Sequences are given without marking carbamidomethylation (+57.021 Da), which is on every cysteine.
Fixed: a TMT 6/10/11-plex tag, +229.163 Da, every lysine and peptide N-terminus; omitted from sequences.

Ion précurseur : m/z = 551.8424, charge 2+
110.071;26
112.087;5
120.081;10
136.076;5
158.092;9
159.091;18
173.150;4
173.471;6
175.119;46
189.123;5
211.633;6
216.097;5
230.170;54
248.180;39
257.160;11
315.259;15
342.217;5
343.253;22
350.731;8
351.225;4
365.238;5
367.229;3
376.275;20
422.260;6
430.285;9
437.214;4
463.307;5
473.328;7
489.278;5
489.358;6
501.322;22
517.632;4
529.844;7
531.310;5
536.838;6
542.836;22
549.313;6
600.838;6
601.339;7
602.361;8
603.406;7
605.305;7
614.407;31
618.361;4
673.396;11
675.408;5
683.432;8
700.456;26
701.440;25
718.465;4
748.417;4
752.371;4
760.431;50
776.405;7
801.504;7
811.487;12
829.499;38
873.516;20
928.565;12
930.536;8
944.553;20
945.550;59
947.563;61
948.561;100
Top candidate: LSALSQVR
Chance of being right: 99%
Modifications: only the fixed ones | Calculated mass: 1101.6709 Da | Error: -0.6 ppm | Share of listed intensity explained: 43% | Protein: Transketolase (CTHT_0066780, G0SGL7) | Position in protein: 454-461 | Species: Chaetomium thermophilum | Residues the ladder does not order: none
What each peak is:
- 112.087: Imm-R-17
- 158.092: y1-17
- 175.119: y1
- 230.170: cleaved tag
- 257.160: y2-17
- 315.259: a1
- 343.253: b1
- 430.285: b2
- 473.328: a3
- 489.278: y4
- 501.322: b3
- 542.836: prec-18(2+)
- 602.361: y5
- 614.407: b4
- 673.396: y6
- 683.432: b5-18
- 701.440: b5
- 760.431: y7
- 801.504: a6
- 811.487: b6-18
- 829.499: b6
- 928.565: b7

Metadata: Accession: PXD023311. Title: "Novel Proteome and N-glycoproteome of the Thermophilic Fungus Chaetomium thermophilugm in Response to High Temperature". The analysed material came from Thermochaetoides thermophila. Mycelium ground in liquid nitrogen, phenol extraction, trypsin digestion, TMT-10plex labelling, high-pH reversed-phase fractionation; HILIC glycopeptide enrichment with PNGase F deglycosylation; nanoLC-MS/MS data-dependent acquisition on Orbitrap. Recorded for this sample: strain: CGMCC 3.17990; material: mycelium; medium: CCM medium; time: 3 days growth; temperature: 30, 50 and 55 °C mixed in one TMT set; fraction: 15. Peptides were produced with trypsin as the protease. Fragmentation: HCD; instrument: Q Exactive Plus.